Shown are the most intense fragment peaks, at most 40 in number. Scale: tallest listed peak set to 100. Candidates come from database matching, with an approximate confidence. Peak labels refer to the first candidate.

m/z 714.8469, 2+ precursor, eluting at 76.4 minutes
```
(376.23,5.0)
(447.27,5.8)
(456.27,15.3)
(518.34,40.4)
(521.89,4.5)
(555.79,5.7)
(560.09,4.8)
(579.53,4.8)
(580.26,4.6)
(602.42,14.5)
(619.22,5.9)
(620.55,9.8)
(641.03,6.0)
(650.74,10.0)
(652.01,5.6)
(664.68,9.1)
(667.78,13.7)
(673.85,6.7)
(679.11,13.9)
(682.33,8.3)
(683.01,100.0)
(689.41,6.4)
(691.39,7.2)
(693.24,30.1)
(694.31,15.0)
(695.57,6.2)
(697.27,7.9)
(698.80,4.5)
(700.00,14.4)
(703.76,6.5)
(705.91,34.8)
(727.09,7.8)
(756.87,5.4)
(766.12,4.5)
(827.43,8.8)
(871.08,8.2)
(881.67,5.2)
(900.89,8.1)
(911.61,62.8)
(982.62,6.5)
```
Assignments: y1 376.23; y3 602.42; y6 911.61; y6++ 456.27; y7 982.62; y9++ 620.55; b3 447.27; b4 518.34; b7 827.43; parent-H2O++ 705.91
Possible peptides: {"[Acetyl]-M[Oxidation]EQAPPDPEK[TMT6plex]": "firm"}
Modifications: acetylation on the N-terminus, oxidation on M1 and a TMT 6/10/11-plex tag on K10
Molecular formula: C58[13C]4H98N13[15N]O22S
Theoretical neutral mass: 1427.6805 Da
Precursor mass error: -0.9 ppm
Share of listed intensity explained: 37%
Organism: Mus musculus
Order taken from the database: E2-Q3, P5-D7, P8-E9

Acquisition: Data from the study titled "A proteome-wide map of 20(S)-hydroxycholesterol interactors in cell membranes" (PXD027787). organism=Mus musculus. Experimental condition: strain: NIH3T3; material: cell lysate; extract: biotinylated 20(S)-hydroxycholesterol probe pulldown; method: TMT10plex labelling, real-time search. enzyme=trypsin. The method of fragmentation was CID. Fragment masses are of low resolution, good to about 0.5 m/z.